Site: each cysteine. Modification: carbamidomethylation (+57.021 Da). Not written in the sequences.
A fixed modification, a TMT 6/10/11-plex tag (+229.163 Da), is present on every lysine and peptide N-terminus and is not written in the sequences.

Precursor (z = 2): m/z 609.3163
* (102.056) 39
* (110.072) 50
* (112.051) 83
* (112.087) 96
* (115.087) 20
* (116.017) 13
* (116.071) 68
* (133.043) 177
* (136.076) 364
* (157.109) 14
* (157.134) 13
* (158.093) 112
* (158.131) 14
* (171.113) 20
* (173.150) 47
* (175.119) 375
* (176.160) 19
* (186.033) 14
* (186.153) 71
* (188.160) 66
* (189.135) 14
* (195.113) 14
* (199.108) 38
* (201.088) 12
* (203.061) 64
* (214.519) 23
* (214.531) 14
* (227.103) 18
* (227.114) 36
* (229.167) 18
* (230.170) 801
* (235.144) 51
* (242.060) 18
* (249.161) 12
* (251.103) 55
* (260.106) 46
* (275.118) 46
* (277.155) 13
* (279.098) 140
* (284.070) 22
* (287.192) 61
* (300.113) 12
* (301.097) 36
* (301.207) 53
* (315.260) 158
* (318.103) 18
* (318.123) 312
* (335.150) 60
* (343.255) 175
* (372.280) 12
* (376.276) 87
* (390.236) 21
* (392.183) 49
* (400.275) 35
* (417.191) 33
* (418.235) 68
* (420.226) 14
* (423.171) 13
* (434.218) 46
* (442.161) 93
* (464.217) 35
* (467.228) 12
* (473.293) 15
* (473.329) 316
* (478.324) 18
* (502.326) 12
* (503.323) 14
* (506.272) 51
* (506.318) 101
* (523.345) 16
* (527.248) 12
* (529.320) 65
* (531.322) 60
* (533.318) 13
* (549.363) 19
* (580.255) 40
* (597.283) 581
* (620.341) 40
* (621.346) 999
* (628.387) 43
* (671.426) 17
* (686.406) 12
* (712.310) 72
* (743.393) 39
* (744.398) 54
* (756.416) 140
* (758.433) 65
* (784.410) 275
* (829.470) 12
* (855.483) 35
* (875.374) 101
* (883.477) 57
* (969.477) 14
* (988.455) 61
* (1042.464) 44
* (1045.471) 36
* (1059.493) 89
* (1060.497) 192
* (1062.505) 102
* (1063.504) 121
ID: LYDYVCR, 0.99
Modified residues: only the fixed ones | Molecular formula: C52[13C]4H85N12[15N]O15S | Monoisotopic mass: 1216.6113 Da | Mass error: +5.5 ppm | Intensity explained: 65% | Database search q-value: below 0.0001 | Order not fixed by the main ion series: none
Fragment ions: 175.119 is y1, 335.150 is y2, 434.218 is y3, 597.283 is y4, 712.310 is y5, 875.374 is y6, 343.255 is b1, 506.318 is b2, 621.346 is b3, 784.410 is b4, 883.477 is b5, 157.109 is y1-H2O, 158.093 is y1-NH3, 318.123 is y2-NH3, 417.191 is y3-NH3, 580.255 is y4-NH3, 315.260 is a1, 478.324 is a2, 756.416 is a4, 855.483 is a5, 251.103 is internal YD-CO, 260.106 is internal VC, 279.098 is internal YD, 423.171 is internal YVC, 442.161 is internal YDY, 112.087 is imm(R-NH3), 133.043 is imm(C(cam)), 136.076 is imm(Y), 230.170 is tag ion

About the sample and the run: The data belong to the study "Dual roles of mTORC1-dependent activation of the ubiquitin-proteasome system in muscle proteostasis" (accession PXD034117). The sample was prepared from Mus musculus. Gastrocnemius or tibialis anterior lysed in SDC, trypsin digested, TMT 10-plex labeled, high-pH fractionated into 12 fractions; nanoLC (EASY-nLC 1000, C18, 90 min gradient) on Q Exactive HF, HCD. Conditions of this sample: material: skeletal muscle. Peptides were generated by digestion with trypsin. The data come from Q Exactive HF.